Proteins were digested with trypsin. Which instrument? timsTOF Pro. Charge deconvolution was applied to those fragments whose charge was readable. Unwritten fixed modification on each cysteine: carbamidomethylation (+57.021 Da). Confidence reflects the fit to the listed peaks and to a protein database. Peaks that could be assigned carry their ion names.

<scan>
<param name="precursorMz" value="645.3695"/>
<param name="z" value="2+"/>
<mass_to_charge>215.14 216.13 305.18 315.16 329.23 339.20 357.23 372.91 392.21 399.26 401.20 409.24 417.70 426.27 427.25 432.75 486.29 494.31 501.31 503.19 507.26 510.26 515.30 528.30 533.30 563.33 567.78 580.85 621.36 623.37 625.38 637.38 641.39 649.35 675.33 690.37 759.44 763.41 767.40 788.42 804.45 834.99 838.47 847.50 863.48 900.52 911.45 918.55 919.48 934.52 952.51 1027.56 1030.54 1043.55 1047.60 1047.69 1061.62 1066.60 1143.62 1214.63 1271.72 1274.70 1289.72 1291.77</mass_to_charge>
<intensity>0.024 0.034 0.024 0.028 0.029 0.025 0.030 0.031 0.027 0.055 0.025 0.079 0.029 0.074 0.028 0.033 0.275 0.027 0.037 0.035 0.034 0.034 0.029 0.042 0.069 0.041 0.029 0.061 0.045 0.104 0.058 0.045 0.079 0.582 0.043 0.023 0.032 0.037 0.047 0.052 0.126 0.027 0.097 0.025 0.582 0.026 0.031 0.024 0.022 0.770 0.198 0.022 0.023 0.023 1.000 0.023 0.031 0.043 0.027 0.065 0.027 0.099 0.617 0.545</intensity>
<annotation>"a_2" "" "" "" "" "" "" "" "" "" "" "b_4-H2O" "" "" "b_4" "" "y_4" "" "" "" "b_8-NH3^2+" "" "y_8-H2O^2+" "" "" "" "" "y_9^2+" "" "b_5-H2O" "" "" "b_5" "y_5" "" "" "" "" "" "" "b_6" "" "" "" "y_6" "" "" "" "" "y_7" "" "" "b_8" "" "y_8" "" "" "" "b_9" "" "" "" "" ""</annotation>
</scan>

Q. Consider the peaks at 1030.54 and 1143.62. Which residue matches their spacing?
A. The gap amounts to 113.08; the matching residue is leucine or isoleucine (L/I) at residue mass 113.08.

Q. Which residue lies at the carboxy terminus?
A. K = lysine.

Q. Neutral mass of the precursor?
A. 1288.724 Da = 2 × (m/z − 1.00728).

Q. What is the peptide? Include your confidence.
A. EILAK[+86.0368]YPEIK 90%

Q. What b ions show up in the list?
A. b4, b5, b6, b8 and b9.